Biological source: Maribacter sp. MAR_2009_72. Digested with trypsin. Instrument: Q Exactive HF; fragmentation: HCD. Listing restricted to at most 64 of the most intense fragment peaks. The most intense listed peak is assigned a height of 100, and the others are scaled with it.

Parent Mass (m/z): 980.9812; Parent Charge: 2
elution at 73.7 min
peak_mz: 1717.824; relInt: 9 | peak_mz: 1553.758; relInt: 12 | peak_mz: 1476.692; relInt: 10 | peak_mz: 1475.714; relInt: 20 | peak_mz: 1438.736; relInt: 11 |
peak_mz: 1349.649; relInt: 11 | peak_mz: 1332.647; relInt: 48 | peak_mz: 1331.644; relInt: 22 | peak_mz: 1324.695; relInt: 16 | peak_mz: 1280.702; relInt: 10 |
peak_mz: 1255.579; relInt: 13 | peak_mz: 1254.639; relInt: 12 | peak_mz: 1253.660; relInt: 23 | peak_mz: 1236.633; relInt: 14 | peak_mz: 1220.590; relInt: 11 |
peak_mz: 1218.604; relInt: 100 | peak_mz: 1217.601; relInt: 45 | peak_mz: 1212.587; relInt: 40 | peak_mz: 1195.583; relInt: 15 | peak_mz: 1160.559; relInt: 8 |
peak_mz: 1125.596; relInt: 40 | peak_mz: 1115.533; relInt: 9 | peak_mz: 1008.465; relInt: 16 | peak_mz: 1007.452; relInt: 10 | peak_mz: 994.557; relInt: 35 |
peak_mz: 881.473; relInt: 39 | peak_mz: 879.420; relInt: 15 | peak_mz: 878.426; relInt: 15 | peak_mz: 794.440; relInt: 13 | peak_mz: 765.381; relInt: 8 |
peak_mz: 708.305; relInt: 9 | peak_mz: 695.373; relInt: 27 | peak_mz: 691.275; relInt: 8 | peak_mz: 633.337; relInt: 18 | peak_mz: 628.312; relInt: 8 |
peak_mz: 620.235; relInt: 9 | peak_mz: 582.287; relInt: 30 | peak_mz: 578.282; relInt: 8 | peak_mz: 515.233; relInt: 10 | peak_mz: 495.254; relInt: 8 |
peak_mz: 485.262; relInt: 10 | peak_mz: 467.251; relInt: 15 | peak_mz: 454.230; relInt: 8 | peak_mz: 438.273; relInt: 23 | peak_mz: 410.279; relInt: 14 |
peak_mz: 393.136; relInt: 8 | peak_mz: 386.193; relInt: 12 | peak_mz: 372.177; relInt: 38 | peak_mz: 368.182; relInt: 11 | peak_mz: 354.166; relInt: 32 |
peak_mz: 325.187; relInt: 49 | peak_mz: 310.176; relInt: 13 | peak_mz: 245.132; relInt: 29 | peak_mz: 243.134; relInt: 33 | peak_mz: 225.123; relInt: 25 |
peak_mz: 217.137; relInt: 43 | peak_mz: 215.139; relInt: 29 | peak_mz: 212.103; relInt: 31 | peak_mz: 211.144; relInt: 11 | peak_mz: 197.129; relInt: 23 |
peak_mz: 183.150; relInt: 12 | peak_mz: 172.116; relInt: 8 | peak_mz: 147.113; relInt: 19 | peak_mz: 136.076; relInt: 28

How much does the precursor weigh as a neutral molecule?
1959.948 Da [(m/z − 1.00728) × 2].

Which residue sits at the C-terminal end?
That is lysine (K).

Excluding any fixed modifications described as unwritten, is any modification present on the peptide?
No modifications to list.

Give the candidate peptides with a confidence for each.
1. MLYDNAQMLSVLSNAYK - 99%

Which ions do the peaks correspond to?
136.076: Y immonium
147.113: y1
217.137: a2
245.132: b2
310.176: y2
495.254: y4
582.287: y5
620.235: b5-NH3
691.275: b6-NH3
695.373: y6
708.305: b6
794.440: y7
881.473: y8
994.557: y9
1125.596: y10
1236.633: y11-NH3
1253.660: y11
1324.695: y12
1438.736: y13
1553.758: y14

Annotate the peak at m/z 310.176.
At m/z 310.176 the ion is y2, which denotes the last 2 residues (YK), charge 1+.

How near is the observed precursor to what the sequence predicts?
The expected m/z is 980.9790, making the error +2.3 ppm.

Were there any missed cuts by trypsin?
There are none.

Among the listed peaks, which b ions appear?
b2 and b6.